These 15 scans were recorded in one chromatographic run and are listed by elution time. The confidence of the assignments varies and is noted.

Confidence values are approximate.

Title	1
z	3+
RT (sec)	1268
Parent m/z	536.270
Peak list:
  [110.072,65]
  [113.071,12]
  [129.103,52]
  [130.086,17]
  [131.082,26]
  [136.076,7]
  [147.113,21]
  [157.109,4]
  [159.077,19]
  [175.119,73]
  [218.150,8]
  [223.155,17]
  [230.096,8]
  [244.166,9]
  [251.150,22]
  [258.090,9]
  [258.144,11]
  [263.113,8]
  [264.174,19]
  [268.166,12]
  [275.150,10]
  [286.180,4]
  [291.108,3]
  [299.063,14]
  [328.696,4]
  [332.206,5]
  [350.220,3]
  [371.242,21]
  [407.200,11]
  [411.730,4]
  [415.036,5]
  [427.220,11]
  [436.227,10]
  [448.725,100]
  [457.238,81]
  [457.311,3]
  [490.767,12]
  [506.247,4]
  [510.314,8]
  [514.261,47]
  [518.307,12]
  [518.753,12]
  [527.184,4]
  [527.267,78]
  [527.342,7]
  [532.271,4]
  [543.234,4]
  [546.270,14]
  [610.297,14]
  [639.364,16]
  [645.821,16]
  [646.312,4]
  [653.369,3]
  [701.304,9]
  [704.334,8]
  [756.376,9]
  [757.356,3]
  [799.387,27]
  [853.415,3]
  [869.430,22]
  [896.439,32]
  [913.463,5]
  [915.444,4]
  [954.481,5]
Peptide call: none found

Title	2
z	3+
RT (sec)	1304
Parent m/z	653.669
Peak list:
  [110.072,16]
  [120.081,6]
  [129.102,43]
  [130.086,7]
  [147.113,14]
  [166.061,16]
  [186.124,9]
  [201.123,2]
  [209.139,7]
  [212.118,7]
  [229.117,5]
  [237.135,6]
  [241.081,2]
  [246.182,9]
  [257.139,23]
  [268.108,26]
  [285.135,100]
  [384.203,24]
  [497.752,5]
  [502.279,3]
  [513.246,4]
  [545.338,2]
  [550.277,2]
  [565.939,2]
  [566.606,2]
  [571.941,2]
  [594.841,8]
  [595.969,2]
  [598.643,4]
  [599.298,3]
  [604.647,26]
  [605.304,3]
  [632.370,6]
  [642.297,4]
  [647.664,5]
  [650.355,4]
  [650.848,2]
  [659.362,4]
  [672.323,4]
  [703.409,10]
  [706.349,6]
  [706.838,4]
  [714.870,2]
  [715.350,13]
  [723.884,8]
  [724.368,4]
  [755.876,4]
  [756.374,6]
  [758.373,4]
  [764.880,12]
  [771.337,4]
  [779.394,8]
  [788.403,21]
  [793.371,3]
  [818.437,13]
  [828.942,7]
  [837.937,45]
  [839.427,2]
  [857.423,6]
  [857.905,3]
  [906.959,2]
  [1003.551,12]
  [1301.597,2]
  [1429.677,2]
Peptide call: unassigned

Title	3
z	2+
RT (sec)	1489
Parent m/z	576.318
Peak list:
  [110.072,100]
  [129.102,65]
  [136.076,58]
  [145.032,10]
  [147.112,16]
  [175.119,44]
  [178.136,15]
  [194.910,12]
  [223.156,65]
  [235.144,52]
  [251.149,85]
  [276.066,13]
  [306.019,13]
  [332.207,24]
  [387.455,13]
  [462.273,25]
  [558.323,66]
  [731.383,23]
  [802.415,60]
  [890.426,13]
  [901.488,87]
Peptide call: HLVAGGGAGAVSR
Assignment confidence: fairly high
Other possibilities: nothing close
Formula: C48H82N18O15
Cleavages seen: 4 of 12
Protein's organism: Homo sapiens
Assigned peaks: 110.072 = immonium H | 175.119 = y1 | 223.156 = a2 | 251.149 = b2 | 332.207 = b3-H2O | 731.383 = y9 | 802.415 = y10 | 901.488 = y11

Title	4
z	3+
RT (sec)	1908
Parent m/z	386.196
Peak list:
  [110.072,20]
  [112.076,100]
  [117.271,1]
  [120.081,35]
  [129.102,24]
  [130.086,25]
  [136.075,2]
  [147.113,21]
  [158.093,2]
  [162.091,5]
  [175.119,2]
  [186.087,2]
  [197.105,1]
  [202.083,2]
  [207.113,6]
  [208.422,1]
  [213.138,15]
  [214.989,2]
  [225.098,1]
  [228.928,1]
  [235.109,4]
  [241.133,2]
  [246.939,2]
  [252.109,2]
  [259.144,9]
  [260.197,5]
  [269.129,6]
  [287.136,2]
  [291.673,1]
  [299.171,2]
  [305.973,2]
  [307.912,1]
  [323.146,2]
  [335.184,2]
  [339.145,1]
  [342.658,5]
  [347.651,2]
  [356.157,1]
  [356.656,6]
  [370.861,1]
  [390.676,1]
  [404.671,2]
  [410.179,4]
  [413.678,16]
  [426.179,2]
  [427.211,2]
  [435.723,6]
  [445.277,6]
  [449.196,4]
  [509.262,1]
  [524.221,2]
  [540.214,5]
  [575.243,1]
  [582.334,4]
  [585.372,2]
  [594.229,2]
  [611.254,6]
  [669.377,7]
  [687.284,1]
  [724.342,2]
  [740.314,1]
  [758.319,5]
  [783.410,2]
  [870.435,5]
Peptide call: [Acetyl]-PFSNSHNALK
Assignment confidence: high
Other possibilities: nothing close
Formula: C51H77N15O16
Cleavages seen: 9 of 9
Protein's organism: Homo sapiens
Assigned peaks: 110.072 = immonium H | 112.076 = a1 | 120.081 = immonium F | 129.102 = y1-H2O | 130.086 = y1-NH3 | 147.113 = y1 | 158.093 = NA-CO internal | 186.087 = NA internal | 197.105 = SH-CO internal | 202.083 = SN internal | 207.113 = FS-CO internal | 225.098 = SH internal | 235.109 = FS internal | 252.109 = HN internal | 259.144 = a2 | 260.197 = y2 | 269.129 = b2-H2O | 287.136 = b2 | 291.673 = y5^2 | 299.171 = NAL internal | 323.146 = HNA internal | 335.184 = y6^2 | 347.651 = b6-H2O^2 | 356.157 = b3-H2O | 356.656 = b6^2 | 404.671 = b7-H2O^2 | 410.179 = SHNA internal | 413.678 = b7^2 | 427.211 = y8-NH3^2 | 435.723 = y8^2 | 445.277 = y4 | 449.196 = b8^2 | 509.262 = y9^2 | 575.243 = b5 | 582.334 = y5 | 669.377 = y6 | 783.410 = y7 | 870.435 = y8

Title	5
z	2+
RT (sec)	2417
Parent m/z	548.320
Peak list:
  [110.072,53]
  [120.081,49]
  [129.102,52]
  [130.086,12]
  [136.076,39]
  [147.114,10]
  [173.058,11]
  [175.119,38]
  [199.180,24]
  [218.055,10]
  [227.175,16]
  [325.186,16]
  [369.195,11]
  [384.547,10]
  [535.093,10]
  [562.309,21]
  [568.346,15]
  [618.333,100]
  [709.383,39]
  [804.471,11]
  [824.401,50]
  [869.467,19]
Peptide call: unidentified

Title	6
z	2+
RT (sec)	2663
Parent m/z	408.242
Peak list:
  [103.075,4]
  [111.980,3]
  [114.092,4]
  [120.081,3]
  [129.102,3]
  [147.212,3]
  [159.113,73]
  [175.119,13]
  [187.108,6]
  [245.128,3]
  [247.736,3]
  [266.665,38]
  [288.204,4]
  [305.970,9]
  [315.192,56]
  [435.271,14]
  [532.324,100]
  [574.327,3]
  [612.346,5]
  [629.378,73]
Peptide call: SVPPFLR
Assignment confidence: high
Other possibilities: nothing close
Formula: C39H62N10O9
Cleavages seen: 5 of 6
Protein's organism: Homo sapiens
Assigned peaks: 120.081 = immonium F | 159.113 = a2 | 175.119 = y1 | 187.108 = b2 | 245.128 = PF internal | 266.665 = y4^2 | 288.204 = y2 | 315.192 = y5^2 | 435.271 = y3 | 532.324 = y4 | 612.346 = y5-NH3 | 629.378 = y5

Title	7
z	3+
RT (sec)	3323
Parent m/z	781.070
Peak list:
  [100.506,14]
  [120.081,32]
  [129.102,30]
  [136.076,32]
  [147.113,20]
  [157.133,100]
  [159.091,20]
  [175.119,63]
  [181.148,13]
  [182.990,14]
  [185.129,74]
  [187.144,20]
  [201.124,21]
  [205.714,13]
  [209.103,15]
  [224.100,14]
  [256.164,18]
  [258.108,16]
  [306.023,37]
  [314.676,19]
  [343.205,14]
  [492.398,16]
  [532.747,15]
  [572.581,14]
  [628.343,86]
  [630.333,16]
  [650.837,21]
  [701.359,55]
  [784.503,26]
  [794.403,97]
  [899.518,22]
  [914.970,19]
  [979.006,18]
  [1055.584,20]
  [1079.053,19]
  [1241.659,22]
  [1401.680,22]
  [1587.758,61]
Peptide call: ALAEGAQIWC[Carbamidomethyl]GEGVDKLSLPAR
Assignment confidence: fairly high
Other possibilities: nothing close
Formula: C102H165N29O32S
Cleavages seen: 10 of 21
Protein's organism: Homo sapiens
Assigned peaks: 157.133 = a2 | 159.091 = immonium W | 175.119 = y1 | 185.129 = b2 | 201.124 = LS internal | 256.164 = b3 | 258.108 = AEG internal | 343.205 = y3 | 701.359 = y13^2 | 784.503 = y7 | 794.403 = y14^2 | 899.518 = y8 | 914.970 = y16^2 | 979.006 = y18^2 | 1079.053 = y20^2

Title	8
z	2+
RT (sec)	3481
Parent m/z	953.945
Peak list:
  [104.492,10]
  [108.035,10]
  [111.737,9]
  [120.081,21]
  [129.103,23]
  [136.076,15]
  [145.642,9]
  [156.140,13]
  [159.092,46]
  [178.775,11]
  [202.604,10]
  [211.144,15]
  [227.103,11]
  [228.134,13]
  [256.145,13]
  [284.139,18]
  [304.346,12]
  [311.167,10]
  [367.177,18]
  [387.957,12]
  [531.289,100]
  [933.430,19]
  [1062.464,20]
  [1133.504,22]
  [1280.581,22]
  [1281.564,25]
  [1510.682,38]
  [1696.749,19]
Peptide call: LPWTEFAESAEDGPTTR
Assignment confidence: fairly high
Other possibilities: nothing close
Formula: C84H123N21O30
Cleavages seen: 7 of 16
Protein's organism: Homo sapiens
Assigned peaks: 120.081 = immonium F | 159.092 = immonium W | 211.144 = b2 | 256.145 = PW-CO internal | 284.139 = PW internal | 531.289 = y5 | 933.430 = y9 | 1062.464 = y10 | 1133.504 = y11 | 1280.581 = y12 | 1510.682 = y14 | 1696.749 = y15

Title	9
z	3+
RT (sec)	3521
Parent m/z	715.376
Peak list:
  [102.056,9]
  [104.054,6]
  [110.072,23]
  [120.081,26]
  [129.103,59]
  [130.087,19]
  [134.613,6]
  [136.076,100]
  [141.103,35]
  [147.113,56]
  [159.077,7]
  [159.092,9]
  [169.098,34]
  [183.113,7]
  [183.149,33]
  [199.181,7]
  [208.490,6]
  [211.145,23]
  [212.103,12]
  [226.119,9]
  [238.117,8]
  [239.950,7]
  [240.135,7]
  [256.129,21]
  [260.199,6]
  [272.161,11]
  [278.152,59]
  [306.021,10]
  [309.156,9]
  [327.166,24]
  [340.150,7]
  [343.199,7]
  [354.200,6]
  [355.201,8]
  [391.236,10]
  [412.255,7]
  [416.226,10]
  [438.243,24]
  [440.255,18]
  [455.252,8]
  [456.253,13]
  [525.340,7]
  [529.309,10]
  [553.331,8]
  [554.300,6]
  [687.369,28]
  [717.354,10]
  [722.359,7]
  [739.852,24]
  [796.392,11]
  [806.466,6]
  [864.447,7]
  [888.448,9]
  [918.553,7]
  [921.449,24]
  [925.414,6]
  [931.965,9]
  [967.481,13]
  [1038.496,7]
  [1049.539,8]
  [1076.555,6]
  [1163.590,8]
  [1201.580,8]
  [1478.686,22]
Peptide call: LPASALLGEENKGFYYIMK
Assignment confidence: high
Other possibilities: nothing close
Formula: C100H154N22O28S
Cleavages seen: 15 of 18
Protein's organism: Homo sapiens
Assigned peaks: 102.056 = immonium E | 104.054 = immonium M | 120.081 = immonium F | 129.103 = y1-H2O | 130.087 = y1-NH3 | 136.076 = immonium Y | 141.103 = PA-CO internal | 147.113 = y1 | 159.077 = AS internal | 169.098 = PA internal | 183.149 = a2 | 211.145 = b2 | 238.117 = PAS-H2O internal | 256.129 = PAS internal | 272.161 = SAL internal | 278.152 = y2 | 327.166 = PASA internal | 343.199 = ASAL internal | 391.236 = y3 | 412.255 = a5 | 440.255 = b5 | 525.340 = a6 | 553.331 = b6 | 554.300 = y4 | 717.354 = y5 | 739.852 = y12^2 | 796.392 = y13^2 | 864.447 = y6 | 888.448 = y15^2 | 921.449 = y7 | 931.965 = y16^2 | 967.481 = y17^2 | 1049.539 = y8 | 1163.590 = y9 | 1478.686 = y12

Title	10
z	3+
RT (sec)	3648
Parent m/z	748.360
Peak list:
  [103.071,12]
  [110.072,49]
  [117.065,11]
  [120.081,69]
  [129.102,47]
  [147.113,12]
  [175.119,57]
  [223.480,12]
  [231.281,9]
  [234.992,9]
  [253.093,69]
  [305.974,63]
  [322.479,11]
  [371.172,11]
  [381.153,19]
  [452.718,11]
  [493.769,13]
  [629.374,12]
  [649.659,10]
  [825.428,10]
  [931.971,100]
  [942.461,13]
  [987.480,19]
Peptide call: DHQPC[Carbamidomethyl]IIFMDEIDAIGGRR
Assignment confidence: medium
Other possibilities: nothing close
Assigned peaks: 110.072 = immonium H | 120.081 = immonium F | 175.119 = y1 | 253.093 = b2 | 371.172 = PC[Carbamidomethyl]I internal | 381.153 = b3 | 493.769 = y9^2 | 629.374 = y6 | 931.971 = y16^2 | 987.480 = y17-NH3^2

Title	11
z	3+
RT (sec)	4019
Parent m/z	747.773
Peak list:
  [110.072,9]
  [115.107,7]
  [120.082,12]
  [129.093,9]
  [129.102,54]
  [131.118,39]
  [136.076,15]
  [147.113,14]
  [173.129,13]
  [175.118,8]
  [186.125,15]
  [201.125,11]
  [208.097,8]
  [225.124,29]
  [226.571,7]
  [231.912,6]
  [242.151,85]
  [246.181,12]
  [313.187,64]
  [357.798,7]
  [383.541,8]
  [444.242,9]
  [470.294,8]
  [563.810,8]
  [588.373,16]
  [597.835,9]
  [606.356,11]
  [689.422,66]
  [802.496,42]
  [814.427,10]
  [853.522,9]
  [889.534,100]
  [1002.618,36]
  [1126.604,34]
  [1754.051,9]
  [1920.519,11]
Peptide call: LQALGKIESEGLLSLTTQLVK
Assignment confidence: high
Other possibilities: nothing close
Formula: C100H177N25O32
Cleavages seen: 11 of 20
Protein's organism: Homo sapiens
Assigned peaks: 129.102 = y1-H2O | 147.113 = y1 | 173.129 = LS-CO internal | 186.125 = GK internal | 201.125 = LS internal | 225.124 = b2-NH3 | 242.151 = b2 | 246.181 = y2 | 313.187 = b3 | 444.242 = LTTQ internal | 470.294 = y4-NH3 | 563.810 = b11^2 | 588.373 = y5 | 689.422 = y6 | 802.496 = y7 | 853.522 = b8 | 889.534 = y8 | 1002.618 = y9 | 1126.604 = b11

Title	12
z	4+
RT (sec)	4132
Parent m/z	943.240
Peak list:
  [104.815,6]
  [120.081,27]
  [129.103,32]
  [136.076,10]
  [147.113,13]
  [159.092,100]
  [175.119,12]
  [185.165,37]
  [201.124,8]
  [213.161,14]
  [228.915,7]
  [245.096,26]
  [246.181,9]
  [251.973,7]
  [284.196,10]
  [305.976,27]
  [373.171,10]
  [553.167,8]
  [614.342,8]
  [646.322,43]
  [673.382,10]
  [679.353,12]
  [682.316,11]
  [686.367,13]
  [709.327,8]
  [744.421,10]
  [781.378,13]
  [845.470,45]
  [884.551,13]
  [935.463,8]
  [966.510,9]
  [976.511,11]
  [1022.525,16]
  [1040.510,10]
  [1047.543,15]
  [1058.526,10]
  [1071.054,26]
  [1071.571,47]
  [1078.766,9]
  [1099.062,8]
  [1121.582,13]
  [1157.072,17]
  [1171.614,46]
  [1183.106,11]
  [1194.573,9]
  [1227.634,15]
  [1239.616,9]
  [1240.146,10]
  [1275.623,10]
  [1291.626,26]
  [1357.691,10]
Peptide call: unidentified
Part of the spectrum fits: LGSDIKLEDSLWVSLTDQHVQLPM[Oxidation]AMTAENLAVK, charge 4, m/z 942.99; its peaks: 147.113 = y1 | 246.181 = y2 | 373.171 = b4 | 744.421 = y7 | 845.470 = y8 | 976.511 = y9 | 1047.543 = y10 | 1171.614 = b11 | 1357.691 = b12

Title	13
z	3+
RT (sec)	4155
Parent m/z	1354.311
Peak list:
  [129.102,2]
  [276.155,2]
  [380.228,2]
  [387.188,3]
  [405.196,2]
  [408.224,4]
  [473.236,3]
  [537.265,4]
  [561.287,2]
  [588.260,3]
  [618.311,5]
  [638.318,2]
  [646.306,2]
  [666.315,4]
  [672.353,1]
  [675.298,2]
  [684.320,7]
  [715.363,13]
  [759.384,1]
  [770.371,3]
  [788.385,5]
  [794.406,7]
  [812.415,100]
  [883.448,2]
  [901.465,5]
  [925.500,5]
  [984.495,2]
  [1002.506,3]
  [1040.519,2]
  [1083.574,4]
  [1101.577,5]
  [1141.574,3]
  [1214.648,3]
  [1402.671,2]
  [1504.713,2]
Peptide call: AASKDDSIITVLTGNGDYYSSGNDLTNFTDIPPGGVEEK
Assignment confidence: fairly high
Other possibilities: nothing close
Formula: C175H270N44O67
Cleavages seen: 18 of 38
Protein's organism: Homo sapiens
Assigned peaks: 129.102 = y1-H2O | 276.155 = y2 | 387.188 = y3-H2O | 405.196 = y3 | 408.224 = PPGGV internal | 473.236 = b5 | 537.265 = PPGGVE internal | 561.287 = y5 | 588.260 = b6 | 618.311 = y6 | 675.298 = b7 | 715.363 = y7 | 770.371 = b8-H2O | 788.385 = b8 | 794.406 = y8-H2O | 812.415 = y8 | 883.448 = b9-H2O | 901.465 = b9 | 925.500 = y9 | 984.495 = b10-H2O | 1002.506 = b10 | 1040.519 = y10 | 1083.574 = b11-H2O | 1101.577 = b11 | 1141.574 = y11 | 1214.648 = b12 | 1402.671 = y13

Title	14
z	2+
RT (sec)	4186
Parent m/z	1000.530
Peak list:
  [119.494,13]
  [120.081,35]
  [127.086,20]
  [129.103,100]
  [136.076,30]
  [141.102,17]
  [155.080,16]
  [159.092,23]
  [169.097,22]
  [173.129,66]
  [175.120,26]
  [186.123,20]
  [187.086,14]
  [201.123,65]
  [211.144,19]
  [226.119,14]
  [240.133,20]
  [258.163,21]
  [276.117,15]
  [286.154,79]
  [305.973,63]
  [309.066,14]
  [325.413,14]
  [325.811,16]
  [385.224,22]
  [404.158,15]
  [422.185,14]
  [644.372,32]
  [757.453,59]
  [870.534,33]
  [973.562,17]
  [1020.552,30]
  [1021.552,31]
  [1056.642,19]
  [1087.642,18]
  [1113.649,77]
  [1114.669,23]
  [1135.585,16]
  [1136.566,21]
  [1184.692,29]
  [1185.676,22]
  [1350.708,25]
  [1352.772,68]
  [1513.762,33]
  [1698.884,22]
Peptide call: unidentified

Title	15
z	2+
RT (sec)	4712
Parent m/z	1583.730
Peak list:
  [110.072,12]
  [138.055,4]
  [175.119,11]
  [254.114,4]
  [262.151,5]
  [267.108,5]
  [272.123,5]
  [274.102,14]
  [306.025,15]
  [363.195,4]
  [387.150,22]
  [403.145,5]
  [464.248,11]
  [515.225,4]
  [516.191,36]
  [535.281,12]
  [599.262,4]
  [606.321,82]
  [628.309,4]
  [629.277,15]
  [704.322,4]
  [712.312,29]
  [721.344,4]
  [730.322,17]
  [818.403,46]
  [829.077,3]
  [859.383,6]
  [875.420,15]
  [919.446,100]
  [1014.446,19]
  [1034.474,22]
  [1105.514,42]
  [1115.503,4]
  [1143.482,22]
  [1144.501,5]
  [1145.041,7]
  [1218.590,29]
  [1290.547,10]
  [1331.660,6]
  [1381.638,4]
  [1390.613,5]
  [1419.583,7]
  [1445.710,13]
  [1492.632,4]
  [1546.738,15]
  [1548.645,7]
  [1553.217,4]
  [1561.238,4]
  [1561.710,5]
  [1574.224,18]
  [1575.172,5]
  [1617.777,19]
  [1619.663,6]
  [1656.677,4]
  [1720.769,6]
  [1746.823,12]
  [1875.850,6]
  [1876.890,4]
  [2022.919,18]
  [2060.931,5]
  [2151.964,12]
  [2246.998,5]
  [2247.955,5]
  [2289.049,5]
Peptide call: unassigned

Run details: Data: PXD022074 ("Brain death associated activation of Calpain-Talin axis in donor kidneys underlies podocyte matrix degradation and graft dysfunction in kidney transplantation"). This sample is of Homo sapiens origin. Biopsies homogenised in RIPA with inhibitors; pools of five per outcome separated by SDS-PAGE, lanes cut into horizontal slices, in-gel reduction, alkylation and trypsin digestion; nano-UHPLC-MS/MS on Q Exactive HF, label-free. Conditions of this sample: run type: fraction series; material: kidney cortex biopsy, pooled; fraction: gel slice 15. Proteins were proteolysed with trypsin. The mass spectrometer used for acquisition was Q Exactive HF.